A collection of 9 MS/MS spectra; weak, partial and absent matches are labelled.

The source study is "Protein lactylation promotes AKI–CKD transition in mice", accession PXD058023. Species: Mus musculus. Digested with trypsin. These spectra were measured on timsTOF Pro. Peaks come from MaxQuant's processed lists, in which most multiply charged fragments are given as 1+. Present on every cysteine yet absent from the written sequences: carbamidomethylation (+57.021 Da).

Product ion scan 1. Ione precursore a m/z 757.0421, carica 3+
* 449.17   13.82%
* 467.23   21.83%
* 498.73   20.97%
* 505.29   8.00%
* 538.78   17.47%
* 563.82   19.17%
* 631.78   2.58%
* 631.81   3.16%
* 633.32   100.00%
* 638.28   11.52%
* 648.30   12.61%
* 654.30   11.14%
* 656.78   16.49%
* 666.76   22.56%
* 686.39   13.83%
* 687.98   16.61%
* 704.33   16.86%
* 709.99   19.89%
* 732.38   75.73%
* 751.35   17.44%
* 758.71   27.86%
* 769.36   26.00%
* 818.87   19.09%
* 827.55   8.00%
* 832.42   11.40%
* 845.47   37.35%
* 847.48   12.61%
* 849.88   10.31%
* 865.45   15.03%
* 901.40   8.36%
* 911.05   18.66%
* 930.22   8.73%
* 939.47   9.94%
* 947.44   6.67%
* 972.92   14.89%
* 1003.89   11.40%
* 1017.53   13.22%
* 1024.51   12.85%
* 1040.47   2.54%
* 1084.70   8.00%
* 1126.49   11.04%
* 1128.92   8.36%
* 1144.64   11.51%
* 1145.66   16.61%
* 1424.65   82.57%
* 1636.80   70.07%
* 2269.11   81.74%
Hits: {"RDPTANEDPEWILVEK(hib)DR": "tentative"}
Fragment matches: b9²⁺ (498.73); y8-H2O²⁺ (563.82); y4 (633.32); b6-NH3 (638.28); y5 (732.38); b13²⁺ (769.36); y6 (845.47); y8 (1144.64); b12 (1424.65); b14 (1636.80); precursor (2269.11)

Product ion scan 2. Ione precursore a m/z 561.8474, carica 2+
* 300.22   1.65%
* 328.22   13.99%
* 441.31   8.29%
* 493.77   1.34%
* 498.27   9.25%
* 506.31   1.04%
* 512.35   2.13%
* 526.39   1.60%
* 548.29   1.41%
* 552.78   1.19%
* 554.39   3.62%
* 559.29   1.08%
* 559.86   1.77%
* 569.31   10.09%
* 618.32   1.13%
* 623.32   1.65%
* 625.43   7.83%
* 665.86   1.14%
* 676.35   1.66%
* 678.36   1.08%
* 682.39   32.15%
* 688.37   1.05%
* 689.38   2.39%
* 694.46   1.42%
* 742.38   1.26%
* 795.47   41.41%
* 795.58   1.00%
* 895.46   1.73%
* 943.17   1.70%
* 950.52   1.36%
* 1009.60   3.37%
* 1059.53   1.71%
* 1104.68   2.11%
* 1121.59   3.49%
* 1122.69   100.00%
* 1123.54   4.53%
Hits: {"IK(hib)IIAPPER": "fairly confident"}
Molecular formula: C52H91N13O14; Error: -0.5 ppm; Residues whose order the peaks leave open: P6-R9
Fragment matches: b2 (328.22); b3 (441.31); y4 (498.27); int K(hib)IIA (512.35); b4 (554.39); y5 (569.31); b5 (625.43); y6 (682.39); y7 (795.47); y8 (1009.60); precursor (1122.69)

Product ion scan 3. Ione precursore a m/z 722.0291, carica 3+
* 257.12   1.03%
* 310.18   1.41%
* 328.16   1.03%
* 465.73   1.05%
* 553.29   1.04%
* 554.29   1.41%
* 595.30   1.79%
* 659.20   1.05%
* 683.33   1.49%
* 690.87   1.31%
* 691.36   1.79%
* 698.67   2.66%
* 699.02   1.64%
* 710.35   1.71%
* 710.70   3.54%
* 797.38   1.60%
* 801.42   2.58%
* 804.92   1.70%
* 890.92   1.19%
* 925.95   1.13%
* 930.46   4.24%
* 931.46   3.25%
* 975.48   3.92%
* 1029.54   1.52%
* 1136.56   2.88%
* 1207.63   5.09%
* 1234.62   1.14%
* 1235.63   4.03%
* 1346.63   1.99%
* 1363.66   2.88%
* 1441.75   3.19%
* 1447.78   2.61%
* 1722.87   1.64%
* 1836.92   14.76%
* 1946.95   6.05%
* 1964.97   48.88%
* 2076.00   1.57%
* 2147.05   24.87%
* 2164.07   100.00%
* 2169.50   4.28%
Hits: {"AQQNNVEHK(hib)VETFSGVYK": "fairly confident"}
Molecular formula: C95H146N26O32; Error: +2.7 ppm; Residues whose order the peaks leave open: A1-Q2, V6-E7, H8-K9, T12-F13, S14-V16, Y17-K18
Fragment matches: y2 (310.18); b3 (328.16); y8²⁺ (465.73); y5 (553.29); y11²⁺ (690.87); b13-H2O²⁺ (797.38); y7 (801.42); y13²⁺ (804.92); y8 (930.46); y9 (1029.54); b10 (1234.62); b11-NH3 (1346.63); b11 (1363.66); y14 (1722.87); y15 (1836.92); y16-H2O (1946.95); y16 (1964.97); y17-NH3 (2076.00); precursor (2164.07)

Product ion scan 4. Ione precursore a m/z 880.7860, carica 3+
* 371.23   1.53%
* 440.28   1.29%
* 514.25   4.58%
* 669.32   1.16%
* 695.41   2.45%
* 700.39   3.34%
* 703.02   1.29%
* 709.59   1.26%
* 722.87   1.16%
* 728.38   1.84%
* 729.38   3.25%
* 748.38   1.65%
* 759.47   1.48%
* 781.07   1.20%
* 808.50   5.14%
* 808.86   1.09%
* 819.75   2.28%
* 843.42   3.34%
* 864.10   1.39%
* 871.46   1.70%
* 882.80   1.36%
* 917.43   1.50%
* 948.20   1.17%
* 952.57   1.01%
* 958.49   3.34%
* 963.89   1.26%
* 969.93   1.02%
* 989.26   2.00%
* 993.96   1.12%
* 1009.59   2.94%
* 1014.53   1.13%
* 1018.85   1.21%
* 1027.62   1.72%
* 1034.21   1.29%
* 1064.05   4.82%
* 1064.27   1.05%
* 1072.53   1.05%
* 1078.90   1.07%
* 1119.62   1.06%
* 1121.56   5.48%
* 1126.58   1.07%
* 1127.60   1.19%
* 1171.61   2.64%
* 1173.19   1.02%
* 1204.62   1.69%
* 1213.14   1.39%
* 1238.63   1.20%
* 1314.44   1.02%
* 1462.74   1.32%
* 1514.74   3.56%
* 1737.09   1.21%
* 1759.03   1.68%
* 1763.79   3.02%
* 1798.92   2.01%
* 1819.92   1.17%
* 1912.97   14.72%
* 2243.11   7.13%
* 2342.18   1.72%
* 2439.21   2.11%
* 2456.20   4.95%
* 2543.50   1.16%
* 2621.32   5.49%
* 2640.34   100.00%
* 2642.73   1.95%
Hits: {"LADVDK(hib)DGLLDDEEFALANHLIK": "tentative"}
Fragment matches: y8²⁺ (440.28); b5 (514.25); y6 (695.41); a6 (700.39); b6 (728.38); y7 (808.50); b7 (843.42); y9-NH3 (1009.59); y18²⁺ (1064.05); y19²⁺ (1121.56); b10 (1126.58); b22-H2O²⁺ (1238.63); y13 (1514.74); y17 (1912.97); y21-NH3 (2439.21); y21 (2456.20); precursor (2640.34)

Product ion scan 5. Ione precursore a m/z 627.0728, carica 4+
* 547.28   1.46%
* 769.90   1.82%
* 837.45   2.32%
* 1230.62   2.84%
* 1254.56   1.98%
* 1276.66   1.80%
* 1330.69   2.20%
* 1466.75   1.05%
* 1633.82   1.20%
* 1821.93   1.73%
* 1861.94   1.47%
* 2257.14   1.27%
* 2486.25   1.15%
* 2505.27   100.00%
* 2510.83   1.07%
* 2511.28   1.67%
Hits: {"HIK(lac)ATDVMAHVAGFTVAHDVSAR": "doubtful"}
Fragment matches: y5 (547.28); b7 (837.45); y12 (1230.62); y14 (1466.75); b15-H2O (1633.82); b17 (1821.93); precursor (2505.27)

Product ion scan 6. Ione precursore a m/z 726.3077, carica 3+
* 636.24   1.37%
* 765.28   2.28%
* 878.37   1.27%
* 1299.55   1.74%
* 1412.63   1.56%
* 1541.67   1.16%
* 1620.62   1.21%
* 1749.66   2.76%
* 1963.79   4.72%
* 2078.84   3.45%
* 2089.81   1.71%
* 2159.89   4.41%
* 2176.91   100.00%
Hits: {"VNK(hib)ECCHGDLLECADDR": "tentative"}
Fragment matches: y5 (636.24); y6 (765.28); y7 (878.37); b10 (1299.55); b11 (1412.63); b12 (1541.67); y13 (1620.62); y14 (1749.66); y15 (1963.79); precursor (2176.91)

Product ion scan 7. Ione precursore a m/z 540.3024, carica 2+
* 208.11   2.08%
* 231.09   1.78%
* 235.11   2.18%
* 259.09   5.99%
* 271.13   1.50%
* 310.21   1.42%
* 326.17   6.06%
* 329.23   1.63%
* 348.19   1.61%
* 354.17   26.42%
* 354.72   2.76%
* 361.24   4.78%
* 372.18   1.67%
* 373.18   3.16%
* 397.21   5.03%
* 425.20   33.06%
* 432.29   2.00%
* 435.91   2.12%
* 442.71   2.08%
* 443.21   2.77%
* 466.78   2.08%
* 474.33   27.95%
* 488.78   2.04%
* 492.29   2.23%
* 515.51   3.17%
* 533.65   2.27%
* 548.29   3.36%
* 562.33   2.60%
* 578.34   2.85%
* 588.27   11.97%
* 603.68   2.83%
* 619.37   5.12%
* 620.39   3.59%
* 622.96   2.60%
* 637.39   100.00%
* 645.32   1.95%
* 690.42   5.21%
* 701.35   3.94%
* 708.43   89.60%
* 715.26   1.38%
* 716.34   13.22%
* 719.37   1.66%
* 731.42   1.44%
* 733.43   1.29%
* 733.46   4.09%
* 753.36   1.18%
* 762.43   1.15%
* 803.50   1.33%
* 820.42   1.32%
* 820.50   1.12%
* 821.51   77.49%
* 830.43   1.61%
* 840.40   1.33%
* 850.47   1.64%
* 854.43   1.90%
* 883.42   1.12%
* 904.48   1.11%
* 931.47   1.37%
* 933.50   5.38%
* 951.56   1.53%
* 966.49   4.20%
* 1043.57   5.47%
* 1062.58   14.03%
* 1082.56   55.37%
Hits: {"EELAYLK(hib)K": "fairly confident"}
Molecular formula: C50H82N10O16; Error: -0.7 ppm; Residues whose order the peaks leave open: none
Fragment matches: a2 (231.09); b2 (259.09); b3-H2O (354.17); y5²⁺ (354.72); y2 (361.24); b3 (372.18); b4-H2O (425.20); b4 (443.21); y7-H2O²⁺ (466.78); y3 (474.33); b5-H2O (588.27); y4 (637.39); b6-H2O (701.35); y5 (708.43); b6 (719.37); y6 (821.51); b7 (933.50)

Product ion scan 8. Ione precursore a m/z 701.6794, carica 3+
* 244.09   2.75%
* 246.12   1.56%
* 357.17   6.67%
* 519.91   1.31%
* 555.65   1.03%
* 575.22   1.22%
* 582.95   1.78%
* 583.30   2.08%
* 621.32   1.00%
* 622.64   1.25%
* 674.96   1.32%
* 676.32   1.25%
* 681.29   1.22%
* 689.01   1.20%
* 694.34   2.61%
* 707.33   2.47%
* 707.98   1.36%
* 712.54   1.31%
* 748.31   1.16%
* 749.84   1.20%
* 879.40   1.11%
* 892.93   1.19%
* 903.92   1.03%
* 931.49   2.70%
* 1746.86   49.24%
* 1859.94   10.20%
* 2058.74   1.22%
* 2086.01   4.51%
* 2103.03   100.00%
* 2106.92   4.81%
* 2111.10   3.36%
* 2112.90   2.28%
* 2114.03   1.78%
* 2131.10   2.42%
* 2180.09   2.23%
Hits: none found

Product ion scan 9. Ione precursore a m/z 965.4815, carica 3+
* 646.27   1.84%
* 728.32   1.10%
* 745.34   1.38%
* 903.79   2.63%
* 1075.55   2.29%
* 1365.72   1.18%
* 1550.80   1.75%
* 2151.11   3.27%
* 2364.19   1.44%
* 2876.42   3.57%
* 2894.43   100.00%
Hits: {"SVTNEDVTQEQLGGAK(lac)THTTVSGVAHR": "doubtful"}
Fragment matches: b6 (646.27); b7 (745.34); y20²⁺ (1075.55); y12 (1365.72); y15 (1550.80); y22 (2364.19); precursor (2894.43)